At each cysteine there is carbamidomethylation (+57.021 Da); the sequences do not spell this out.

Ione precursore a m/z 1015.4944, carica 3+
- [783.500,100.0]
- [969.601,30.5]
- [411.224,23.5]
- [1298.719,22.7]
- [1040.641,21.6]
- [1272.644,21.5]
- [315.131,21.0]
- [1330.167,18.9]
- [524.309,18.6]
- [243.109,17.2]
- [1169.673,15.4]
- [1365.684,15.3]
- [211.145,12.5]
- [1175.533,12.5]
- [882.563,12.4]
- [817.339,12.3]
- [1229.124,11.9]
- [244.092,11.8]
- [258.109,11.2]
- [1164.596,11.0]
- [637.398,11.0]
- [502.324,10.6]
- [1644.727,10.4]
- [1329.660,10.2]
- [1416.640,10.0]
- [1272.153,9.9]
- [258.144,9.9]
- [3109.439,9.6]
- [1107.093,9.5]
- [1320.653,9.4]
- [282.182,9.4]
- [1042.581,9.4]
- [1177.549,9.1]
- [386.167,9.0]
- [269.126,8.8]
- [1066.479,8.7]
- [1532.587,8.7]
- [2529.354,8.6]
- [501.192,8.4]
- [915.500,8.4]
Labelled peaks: nothing assigned
Call: unassigned
Observed mass: 3043.461 Da

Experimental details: Proteins were cut into peptides with trypsin. Fragmentation | HCD.